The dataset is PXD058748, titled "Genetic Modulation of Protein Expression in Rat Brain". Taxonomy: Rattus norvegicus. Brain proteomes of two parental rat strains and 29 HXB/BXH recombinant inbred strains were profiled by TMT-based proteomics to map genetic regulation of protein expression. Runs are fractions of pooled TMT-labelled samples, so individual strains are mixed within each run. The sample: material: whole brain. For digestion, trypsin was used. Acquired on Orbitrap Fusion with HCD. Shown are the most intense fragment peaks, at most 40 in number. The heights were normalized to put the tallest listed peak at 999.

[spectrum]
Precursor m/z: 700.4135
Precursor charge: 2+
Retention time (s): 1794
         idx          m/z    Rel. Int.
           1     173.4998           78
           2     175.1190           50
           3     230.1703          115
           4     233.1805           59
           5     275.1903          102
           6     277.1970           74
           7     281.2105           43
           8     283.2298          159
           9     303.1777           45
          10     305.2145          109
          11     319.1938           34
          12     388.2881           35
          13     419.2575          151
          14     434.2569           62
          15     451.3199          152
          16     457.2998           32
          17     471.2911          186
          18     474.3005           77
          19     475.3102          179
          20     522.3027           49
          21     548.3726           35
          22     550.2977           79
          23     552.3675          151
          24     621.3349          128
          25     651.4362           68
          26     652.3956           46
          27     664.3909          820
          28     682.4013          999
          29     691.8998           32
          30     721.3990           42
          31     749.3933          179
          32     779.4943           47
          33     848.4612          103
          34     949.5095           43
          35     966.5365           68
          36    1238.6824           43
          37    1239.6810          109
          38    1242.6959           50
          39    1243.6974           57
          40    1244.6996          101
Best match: [TMTpro]-NMAQVTK[TMTpro] (confidence 0.99)
Molecular formula: C48[13C]14H108N12[15N]4O17S
Calculated mass: 1398.8150 Da
Precursor mass error: -1.8 ppm
Explained intensity: 27%
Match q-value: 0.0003
Observed mass: 1398.812 Da
Stretches of unproven order: none
Marked peaks: 305.2145 is intact tag | 419.2575 is b1 | 451.3199 is y1 | 522.3027 is a2 | 550.2977 is b2 | 552.3675 is y2 | 621.3349 is b3 | 651.4362 is y3 | 691.8998 is prec-NH3++ | 721.3990 is a4 | 749.3933 is b4 | 779.4943 is y4 | 848.4612 is b5 | 949.5095 is b6